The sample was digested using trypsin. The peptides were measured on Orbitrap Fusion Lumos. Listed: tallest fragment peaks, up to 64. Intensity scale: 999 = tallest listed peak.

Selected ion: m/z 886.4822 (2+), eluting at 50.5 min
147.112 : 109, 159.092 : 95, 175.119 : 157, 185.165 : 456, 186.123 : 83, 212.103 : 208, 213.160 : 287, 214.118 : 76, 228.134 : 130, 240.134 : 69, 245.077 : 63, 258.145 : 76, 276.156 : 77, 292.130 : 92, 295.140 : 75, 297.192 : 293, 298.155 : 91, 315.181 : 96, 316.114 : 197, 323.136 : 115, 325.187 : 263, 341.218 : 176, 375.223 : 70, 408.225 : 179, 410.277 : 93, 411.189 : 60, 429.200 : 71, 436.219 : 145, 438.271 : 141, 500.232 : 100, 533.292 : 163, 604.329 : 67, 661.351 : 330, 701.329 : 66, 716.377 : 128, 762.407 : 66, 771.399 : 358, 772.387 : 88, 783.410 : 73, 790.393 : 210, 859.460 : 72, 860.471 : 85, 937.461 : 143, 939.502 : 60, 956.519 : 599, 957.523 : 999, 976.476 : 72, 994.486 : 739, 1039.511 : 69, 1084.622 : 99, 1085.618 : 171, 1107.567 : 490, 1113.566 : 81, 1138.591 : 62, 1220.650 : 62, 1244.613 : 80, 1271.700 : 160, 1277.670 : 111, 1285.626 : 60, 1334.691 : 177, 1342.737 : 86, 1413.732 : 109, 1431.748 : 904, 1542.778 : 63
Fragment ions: y15+ = 1431.75 | y10+ = 994.49 | y11+ = 1107.57 | a2+ = 185.17 | y16-H2O++ = 771.40 | y7+ = 661.35 | b2+ = 213.16 | int. VQP = 325.19 | y8+ = 790.39 | int. PGG = 212.10 | y14+ = 1334.69 | b3+ = 341.22 | y5+ = 533.29 | y9+ = 937.46 | b4+ = 438.27 | int. VQ = 228.13 | y15++ = 716.38 | y13+ = 1277.67 | y15-H2O+ = 1413.73 | y1+ = 147.11 | a4+ = 410.28 | y8-H2O+ = 772.39 | y2+ = 276.16 | y2-H2O+ = 258.15 | y10-H2O+ = 976.48 | y3+ = 375.22 | y6+ = 604.33 | y16-NH3+ = 1542.78 | y12+ = 1220.65
Candidate: LVQPGGILGFEGAGTVEK (high)
Theoretical neutral mass: 1770.9516 Da; Precursor mass error: -1.0 ppm; Share of listed intensity explained: 56%; Bond coverage: 15 of 17; Measured neutral mass: 1770.950 Da; Stretches of unproven order: L1-V2, G14-T15